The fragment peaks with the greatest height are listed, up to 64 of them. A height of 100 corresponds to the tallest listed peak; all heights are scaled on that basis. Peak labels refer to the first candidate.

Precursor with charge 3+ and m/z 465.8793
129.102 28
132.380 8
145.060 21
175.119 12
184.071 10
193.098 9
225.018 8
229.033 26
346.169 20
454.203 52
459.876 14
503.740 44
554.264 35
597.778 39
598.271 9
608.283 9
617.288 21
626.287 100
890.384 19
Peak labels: y1 +R (175.119), y5++ (346.169), y7++ +SE (454.203), y8++ +V (503.740), y9++ +T (554.264), y10++ +S (597.778), y11++ +G (626.287), b2 +GS (145.060), y7-NH3 (890.384), y11-H2O++ (617.288), b3-H2O (184.071), precursor-H2O+++ (459.876)
Possible peptides:
1. GSGSTVSEAEC(cam)RR - very high, 99%
Molecular formula: C52H90N20O23S
Calculated monoisotopic mass: 1394.6208 Da
Source protein: PHD finger protein 24 (PHF24, Q9UPV7)
Position in protein: 306-318
Species: Homo sapiens
Order not shown by the fragments: G1-S2, S7-E8, A9-R12

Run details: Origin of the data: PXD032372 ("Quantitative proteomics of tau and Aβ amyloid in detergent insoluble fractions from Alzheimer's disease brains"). Taxon: Homo sapiens. Conditions of this sample: material: frontal cortex; clinical group: Alzheimer's disease. Enzyme: trypsin. The mass spectrometer used was Orbitrap Eclipse, with HCD as the fragmentation method.